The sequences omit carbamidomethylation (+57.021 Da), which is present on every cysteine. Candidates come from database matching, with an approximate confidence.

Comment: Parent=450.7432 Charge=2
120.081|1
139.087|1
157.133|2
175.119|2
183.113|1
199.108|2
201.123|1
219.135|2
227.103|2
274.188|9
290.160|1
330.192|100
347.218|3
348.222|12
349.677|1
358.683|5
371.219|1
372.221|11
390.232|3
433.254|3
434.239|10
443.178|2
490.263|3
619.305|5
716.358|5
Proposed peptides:
#1 LAPETDVR: 99%
PTMs: none
Calculated mass: 899.4712 Da
Mass error: +0.7 ppm
Share of listed intensity explained: 17%
Cleavages seen: 5 of 7
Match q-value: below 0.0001
Source protein: CRISPR system endoribonuclease Csm6 (csm6, P71635)
Location: 58-65
Species: Mycobacterium tuberculosis
Precursor neutral mass: 899.472 Da
Identified fragments:
120.081|1 [unassigned]
139.087|1 [unassigned]
157.133|2 [a2]
175.119|2 [y1]
183.113|1 [unassigned]
199.108|2 [unassigned]
201.123|1 [unassigned]
219.135|2 [unassigned]
227.103|2 [unassigned]
274.188|9 [y2]
290.160|1 [unassigned]
330.192|100 [unassigned]
347.218|3 [unassigned]
348.222|12 [unassigned]
349.677|1 [y6-H2O++]
358.683|5 [y6++]
371.219|1 [unassigned]
372.221|11 [unassigned]
390.232|3 [unassigned]
433.254|3 [unassigned]
434.239|10 [unassigned]
443.178|2 [unassigned]
490.263|3 [y4]
619.305|5 [y5]
716.358|5 [y6]

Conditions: Taxonomy: Mycobacterium tuberculosis H37Rv. enzyme=trypsin. Instrument: Orbitrap Eclipse.